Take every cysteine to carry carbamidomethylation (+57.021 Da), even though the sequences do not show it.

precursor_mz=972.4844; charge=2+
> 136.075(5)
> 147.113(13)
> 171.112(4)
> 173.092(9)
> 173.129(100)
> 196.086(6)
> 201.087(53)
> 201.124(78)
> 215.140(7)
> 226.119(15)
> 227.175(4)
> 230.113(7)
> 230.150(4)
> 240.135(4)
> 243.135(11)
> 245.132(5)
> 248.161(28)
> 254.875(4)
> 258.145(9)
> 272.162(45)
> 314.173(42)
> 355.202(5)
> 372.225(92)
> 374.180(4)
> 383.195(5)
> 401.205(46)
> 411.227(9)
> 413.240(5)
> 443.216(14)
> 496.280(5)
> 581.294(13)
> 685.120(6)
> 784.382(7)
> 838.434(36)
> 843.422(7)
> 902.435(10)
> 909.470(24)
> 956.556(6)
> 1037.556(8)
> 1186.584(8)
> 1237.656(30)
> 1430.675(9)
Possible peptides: {"TVAELEAEKAGTVSM(+15.99)YTK": 0.99}
Molecular formula: C83H138N20O31S
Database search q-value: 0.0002
Protein: NAD(P) transhydrogenase, mitochondrial (Nnt, Q61941)
Organism: Mus musculus
Fragment ions: {"136.075": "Imm-Y", "147.113": "y1", "171.112": "internal VA", "173.092": "internal AE-CO", "173.129": "a2", "201.087": "internal AE", "201.124": "b2", "215.140": "internal EL-CO", "230.113": "internal AGT", "230.150": "y2-H2O", "240.135": "internal EK-H2O", "243.135": "internal EL", "248.161": "y2", "258.145": "internal EK", "272.162": "b3", "314.173": "internal AEL", "383.195": "b4-H2O", "401.205": "b4", "411.227": "y3", "413.240": "internal VAEL", "443.216": "internal AELE", "496.280": "b5-H2O", "581.294": "y5-CH4SO", "838.434": "y8-CH4SO", "843.422": "b8", "902.435": "y8", "909.470": "y9-CH4SO", "1237.656": "y12-CH4SO", "1430.675": "y13"}

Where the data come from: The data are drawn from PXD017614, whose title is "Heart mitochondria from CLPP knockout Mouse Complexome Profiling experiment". Organism of origin: Mus musculus. The sample: material: heart mitochondria; extract: digitonin, BN-PAGE gel slices. Cleavage enzyme: trypsin. For these measurements the instrument was Q Exactive. These are deconvoluted peaks, so an ion of higher charge, the precursor included, can appear at its 1+ m/z.